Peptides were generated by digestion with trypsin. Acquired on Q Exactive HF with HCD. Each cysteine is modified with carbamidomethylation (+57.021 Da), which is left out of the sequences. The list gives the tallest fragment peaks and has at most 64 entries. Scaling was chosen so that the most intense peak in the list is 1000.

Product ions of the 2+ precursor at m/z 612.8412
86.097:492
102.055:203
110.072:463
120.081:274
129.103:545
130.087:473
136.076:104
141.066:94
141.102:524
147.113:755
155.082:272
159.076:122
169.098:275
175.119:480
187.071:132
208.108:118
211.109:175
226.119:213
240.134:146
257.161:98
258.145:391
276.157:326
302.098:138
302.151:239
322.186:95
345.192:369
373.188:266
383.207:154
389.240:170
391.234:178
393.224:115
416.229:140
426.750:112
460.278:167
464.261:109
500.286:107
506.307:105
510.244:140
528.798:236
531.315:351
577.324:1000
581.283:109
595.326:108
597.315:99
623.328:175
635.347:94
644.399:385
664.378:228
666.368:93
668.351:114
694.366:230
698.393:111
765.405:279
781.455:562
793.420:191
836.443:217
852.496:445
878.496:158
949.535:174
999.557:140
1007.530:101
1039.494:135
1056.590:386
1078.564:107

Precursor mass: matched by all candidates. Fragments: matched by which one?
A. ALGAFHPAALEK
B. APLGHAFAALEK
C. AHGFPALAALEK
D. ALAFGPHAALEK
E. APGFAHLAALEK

(E)
Ion types: b and y; matched: 13 for A, 15 for B, 15 for C, 12 for D and 25 for E.

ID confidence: high
Ion assignments: 147.113 is y1; 276.157 is y2; 389.240 is y3; 460.278 is y4; 531.315 is y5; 644.399 is y6; 781.455 is y7; 391.234 is y7(2+); 852.496 is y8; 426.750 is y8(2+); 999.557 is y9; 500.286 is y9(2+); 1056.590 is y10; 528.798 is y10(2+); 577.324 is y11(2+); 169.098 is b2; 226.119 is b3; 373.188 is b4; 581.283 is b6; 694.366 is b7; 765.405 is b8; 383.207 is b8(2+); 836.443 is b9; 949.535 is b10; 1078.564 is b11; 129.103 is y1-H2O; 130.087 is y1-NH3; 258.145 is y2-H2O; 208.108 is b3-H2O; 141.102 is a2; 345.192 is a4; 155.082 is internal PG; 302.151 is internal PGF; 322.186 is internal AHL; 393.224 is internal AHLA; 510.244 is internal PGFAH; 623.328 is internal PGFAHL; 86.097 is Imm-L/I; 102.055 is Imm-E; 110.072 is Imm-H; 120.081 is Imm-F